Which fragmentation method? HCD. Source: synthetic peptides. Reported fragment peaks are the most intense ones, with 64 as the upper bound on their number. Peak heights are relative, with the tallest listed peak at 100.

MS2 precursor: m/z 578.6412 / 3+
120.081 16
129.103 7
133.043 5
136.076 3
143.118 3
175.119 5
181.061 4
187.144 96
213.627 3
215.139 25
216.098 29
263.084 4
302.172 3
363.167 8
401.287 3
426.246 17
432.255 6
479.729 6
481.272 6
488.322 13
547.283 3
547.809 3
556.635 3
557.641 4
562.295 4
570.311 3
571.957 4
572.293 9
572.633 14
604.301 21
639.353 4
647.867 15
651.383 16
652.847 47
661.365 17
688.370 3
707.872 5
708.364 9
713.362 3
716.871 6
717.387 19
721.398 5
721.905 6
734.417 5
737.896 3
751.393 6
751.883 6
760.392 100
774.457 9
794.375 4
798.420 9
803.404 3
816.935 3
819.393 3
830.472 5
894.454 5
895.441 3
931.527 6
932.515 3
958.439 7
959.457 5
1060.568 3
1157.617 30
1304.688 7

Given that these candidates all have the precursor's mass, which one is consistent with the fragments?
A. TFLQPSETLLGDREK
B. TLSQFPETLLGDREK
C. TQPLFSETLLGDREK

The answer is TLSQFPETLLGDREK, option B.

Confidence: confident, 99%
Marked peaks: imm(F) 120.08; y1-H2O 129.10; a2 187.14; b2 215.14; int(SQ) 216.10; b3 302.17; int(SQF) 363.17; y3 432.26; y4 547.28; y10-H2O 2+ 570.31; p-H2O 3+ 572.63; y5 604.30; y11 2+ 652.85; y12-H2O 2+ 707.87; y12-NH3 2+ 708.36; y12 2+ 716.87; y6 717.39; y13-H2O 2+ 751.39; y13-NH3 2+ 751.88; y13 2+ 760.39; b7 803.40; y14 2+ 816.94; y7 830.47; y8 931.53; y9 1060.57; y10 1157.62; y11 1304.69